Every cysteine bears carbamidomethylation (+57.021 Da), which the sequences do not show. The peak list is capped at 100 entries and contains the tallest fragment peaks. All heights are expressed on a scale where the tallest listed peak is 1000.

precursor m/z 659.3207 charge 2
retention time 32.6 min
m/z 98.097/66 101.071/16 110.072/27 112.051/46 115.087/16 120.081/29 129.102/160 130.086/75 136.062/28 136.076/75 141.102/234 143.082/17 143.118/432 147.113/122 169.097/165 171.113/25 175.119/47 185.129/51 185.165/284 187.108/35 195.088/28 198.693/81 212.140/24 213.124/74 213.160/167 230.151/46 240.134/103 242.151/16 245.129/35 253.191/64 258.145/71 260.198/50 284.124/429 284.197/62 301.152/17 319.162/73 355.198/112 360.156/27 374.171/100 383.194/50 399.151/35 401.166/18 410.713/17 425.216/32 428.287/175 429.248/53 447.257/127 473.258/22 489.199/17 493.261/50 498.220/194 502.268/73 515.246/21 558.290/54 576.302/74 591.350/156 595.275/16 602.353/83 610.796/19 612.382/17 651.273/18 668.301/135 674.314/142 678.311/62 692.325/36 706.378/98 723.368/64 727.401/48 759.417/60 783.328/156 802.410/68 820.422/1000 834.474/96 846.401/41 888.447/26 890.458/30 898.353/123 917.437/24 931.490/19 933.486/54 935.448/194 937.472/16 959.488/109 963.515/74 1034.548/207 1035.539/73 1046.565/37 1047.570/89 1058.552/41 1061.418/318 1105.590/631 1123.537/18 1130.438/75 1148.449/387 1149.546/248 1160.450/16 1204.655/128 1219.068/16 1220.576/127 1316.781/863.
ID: PADVDPFEKGDK
Chance of being right: 99%
Mods: none
Elemental formula: C58H88N14O21
Calculated monoisotopic mass: 1316.6248 Da
Matched intensity: 38%
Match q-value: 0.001
Ions assigned: 120.081 [F immonium]; 129.102 [y(1)-H2O]; 130.086 [y(1)-NH3]; 141.102 [a(2)]; 147.113 [y(1)]; 169.097 [b(2)]; 284.124 [b(3)]; 301.152 [y(3)-H2O]; 319.162 [y(3)]; 355.198 [a(4)]; 360.156 [internal DPF]; 374.171 [internal PFE]; 383.194 [b(4)]; 401.166 [internal ADVD]; 410.713 [y(7)(2+)]; 429.248 [y(4)-H2O]; 447.257 [y(4)]; 489.199 [internal DPFE]; 498.220 [b(5)]; 502.268 [internal PFEK]; 558.290 [y(5)-H2O]; 576.302 [y(5)]; 595.275 [b(6)]; 610.796 [y(11)(2+)]; 674.314 [internal PFEKGD]; 723.368 [y(6)]; 802.410 [y(7)-H2O]; 820.422 [y(7)]; 917.437 [y(8)-H2O]; 935.448 [y(8)]; 1149.546 [y(10)]; 1220.576 [y(11)]

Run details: Sample details: organism: Treponema phagedenis; material: cell pellet. The protease used was trypsin. The data come from Q Exactive.